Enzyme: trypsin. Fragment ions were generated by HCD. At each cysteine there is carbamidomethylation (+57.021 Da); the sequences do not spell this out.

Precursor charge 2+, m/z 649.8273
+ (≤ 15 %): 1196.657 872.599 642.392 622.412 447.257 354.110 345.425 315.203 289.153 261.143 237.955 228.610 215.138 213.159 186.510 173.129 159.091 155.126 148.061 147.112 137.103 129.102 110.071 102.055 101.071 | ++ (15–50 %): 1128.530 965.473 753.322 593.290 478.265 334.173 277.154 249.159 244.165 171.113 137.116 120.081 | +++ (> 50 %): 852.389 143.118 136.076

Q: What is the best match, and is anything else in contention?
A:
  AVYLVCN[Deamidated]YAPK [high]

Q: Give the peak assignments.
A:
- 129.102: y1-H2O
- 136.076: imm Y
- 143.118: a2
- 147.112: y1
- 171.113: b2
- 213.159: LV internal
- 244.165: y2
- 249.159: YL-CO internal
- 277.154: YL internal
- 315.203: y3
- 334.173: b3
- 447.257: b4
- 478.265: y4
- 593.290: y5
- 753.322: y6
- 852.389: y7
- 965.473: y8
- 1128.530: y9

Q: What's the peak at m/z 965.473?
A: Peak at m/z 965.473, assigned y8: the last 8 residues (LVCNYAPK), charge 1+.

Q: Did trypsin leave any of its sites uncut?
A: No.

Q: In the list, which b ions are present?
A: b2, b3 and b4.

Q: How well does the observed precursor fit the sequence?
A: The computed m/z is 649.8261; the error is therefore +1.8 ppm.